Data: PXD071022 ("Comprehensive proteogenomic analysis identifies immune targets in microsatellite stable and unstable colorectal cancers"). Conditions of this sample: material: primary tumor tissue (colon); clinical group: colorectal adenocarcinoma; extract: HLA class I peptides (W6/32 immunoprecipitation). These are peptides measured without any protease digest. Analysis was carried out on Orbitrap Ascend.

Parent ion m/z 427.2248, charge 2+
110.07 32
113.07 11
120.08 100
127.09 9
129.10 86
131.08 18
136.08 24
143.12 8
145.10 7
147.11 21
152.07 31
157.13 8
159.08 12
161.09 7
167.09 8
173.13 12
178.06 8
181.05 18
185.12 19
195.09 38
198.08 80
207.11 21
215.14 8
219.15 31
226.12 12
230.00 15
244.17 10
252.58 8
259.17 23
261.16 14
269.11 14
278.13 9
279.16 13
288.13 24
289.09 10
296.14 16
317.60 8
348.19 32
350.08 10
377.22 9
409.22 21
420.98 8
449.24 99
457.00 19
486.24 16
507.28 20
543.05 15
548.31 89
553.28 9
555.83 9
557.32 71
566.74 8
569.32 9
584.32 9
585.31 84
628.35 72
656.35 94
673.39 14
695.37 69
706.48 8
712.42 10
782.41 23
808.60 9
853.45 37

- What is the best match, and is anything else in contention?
  ASFVTSNK
Match confidence: very strong

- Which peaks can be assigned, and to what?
  120.08 imm. F; 129.10 y1-H2O; 131.08 a2; 147.11 y1; 159.08 b2; 261.16 y2; 288.13 b3-H2O; 348.19 y3; 449.24 y4; 548.31 y5; 695.37 y6; 782.41 y7; 853.45 precursor

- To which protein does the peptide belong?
  Interferon regulatory factor 2 (IRF2, P14316), residues 278 to 285.